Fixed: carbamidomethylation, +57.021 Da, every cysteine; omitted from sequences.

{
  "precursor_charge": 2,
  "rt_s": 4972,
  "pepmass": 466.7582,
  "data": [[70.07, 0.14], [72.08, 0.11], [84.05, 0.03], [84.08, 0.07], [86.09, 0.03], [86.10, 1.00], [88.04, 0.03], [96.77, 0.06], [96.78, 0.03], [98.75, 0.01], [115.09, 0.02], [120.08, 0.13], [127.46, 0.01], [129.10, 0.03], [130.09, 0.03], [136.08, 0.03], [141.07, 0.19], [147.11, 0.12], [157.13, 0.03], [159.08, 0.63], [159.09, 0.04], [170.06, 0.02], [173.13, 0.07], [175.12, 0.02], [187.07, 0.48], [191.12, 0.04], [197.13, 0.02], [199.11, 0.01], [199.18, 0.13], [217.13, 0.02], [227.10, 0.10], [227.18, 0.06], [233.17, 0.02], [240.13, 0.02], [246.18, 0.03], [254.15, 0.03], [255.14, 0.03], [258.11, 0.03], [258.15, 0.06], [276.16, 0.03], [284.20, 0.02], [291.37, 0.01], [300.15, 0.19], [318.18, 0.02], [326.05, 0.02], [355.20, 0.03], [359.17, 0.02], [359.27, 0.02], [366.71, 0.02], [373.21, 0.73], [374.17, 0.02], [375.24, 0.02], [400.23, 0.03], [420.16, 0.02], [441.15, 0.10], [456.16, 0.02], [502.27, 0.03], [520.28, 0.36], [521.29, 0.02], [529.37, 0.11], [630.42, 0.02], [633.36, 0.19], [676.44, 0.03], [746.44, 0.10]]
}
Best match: DALLFPEK - very strong
Modifications: none; Molecular formula: C44H69N9O13; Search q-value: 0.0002; Source protein: Selenocysteine-specific elongation factor (selB, P14081); Protein positions: 607-614; Organism: Escherichia coli; Observed mass: 931.502 Da; Order not fixed by the main ion series: D1-A2
Assigned peaks:
86.10 → L/I immonium
373.21 → y3+
159.08 → a2+
187.07 → b2+
520.28 → y4+
633.36 → y5+
300.15 → b3+
70.07 → P immonium
120.08 → F immonium
199.18 → int. LL-CO
147.11 → y1+
227.10 → int. PE
746.44 → y6+
84.08 → K-NH3 immonium
258.15 → y2-H2O+
227.18 → int. LL
130.09 → y1-NH3+
355.20 → y3-H2O+
502.27 → y4-H2O+
276.16 → y2+
129.10 → y1-H2O+
88.04 → a1+
84.05 → E-H2O immonium
374.17 → int. FPE
199.11 → int. PE-CO

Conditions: The study's record names Escherichia coli and Bacillus subtilis subsp. subtilis 6051-HGW. Cell pellets lysed in SDS/DTT buffer at 95 °C, FASP tryptic digestion; 400-800 ng peptides on C18 precolumn and 50 cm PepMap C18 column, 140 min gradient, Q Exactive Plus, MS1 resolution 70,000, data-dependent MS/MS. The sample: strain: K12; material: cells; medium: M9 minimal medium with glucose; treatment: glucose-2-13C labeling; dose: 0% 13C2 glucose (natural abundance). Protease used: trypsin. Data were collected with HCD fragmentation on Q Exactive Plus.